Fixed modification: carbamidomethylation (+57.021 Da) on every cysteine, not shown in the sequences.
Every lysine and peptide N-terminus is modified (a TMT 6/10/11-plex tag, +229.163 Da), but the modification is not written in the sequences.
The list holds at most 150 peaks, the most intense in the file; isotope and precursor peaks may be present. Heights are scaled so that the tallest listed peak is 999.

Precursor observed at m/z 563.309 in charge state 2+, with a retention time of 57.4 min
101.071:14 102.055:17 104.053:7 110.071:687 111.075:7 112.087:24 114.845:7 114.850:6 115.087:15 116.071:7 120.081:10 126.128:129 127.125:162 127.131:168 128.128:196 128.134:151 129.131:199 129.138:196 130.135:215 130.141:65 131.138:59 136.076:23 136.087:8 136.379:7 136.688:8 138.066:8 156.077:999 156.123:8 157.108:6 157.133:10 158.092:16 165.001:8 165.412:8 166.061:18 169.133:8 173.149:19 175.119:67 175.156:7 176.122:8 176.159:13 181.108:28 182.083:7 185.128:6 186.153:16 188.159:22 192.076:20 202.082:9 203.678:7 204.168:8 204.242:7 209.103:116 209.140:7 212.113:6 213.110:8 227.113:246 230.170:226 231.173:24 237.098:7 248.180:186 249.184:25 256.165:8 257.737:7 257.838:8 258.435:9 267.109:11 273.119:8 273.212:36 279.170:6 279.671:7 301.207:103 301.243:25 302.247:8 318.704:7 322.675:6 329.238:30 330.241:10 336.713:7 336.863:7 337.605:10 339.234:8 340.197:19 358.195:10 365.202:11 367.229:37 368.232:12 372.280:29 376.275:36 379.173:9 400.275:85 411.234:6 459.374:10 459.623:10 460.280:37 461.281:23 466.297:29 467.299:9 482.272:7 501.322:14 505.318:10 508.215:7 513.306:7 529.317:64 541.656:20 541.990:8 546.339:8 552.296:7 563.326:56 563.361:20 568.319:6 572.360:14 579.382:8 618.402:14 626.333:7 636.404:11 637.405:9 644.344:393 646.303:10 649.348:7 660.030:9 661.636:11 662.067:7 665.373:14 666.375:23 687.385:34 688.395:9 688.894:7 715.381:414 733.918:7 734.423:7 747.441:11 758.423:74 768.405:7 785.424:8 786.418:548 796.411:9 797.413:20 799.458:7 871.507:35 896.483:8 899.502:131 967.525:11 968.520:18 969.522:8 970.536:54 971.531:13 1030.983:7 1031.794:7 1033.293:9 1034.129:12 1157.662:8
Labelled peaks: 102.06 imm(E), 110.07 imm(H), 111.08 imm(H) isotope, 126.13 reporter ion, 127.13 reporter ion, 127.13 reporter ion, 128.13 reporter ion, 128.13 reporter ion, 129.13 reporter ion, 129.14 reporter ion, 130.14 reporter ion, 130.14 reporter ion, 131.14 reporter ion, 138.07 y1-H2O, 156.08 y1, 157.13 int. AL-CO, 185.13 int. AL, 209.10 y2-H2O, 227.11 y2, 230.17 whole tag, 231.17 whole tag isotope, 256.17 int. AAL, 273.21 a1, 301.21 b1, 340.20 y3, 372.28 a2, 400.28 b2, 411.23 y4, 482.27 y5, 501.32 a3, 529.32 b3, 626.33 b4-H2O, 644.34 b4, 687.39 a5, 688.40 a5 isotope, 715.38 b5, 758.42 a6, 768.41 b6-H2O, 786.42 b6, 871.51 a7, 899.50 b7, 970.54 b8, 971.53 b8 isotope
Peptide call: AVEDAALAH (prob. 99%)
Molecular formula: C46[13C]4H81N12[15N]O16; Explained intensity: 80%; Bond coverage: 8 of 8; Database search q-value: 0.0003; Protein match: MAP kinase-activated protein kinase 2 (Mapkapk2, P49138); Residues: 378-386; Taxon: Mus musculus

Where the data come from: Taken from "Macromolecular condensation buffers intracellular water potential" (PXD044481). The material is from Mus musculus. Sample details: material: primary lung fibroblasts; tmt channels: control, hypoosmotic, hyperosmotic, low temperature, high temperature (duplicates) mixed in one run. The protein sample was treated with trypsin for digestion. Measured on Q Exactive (HCD).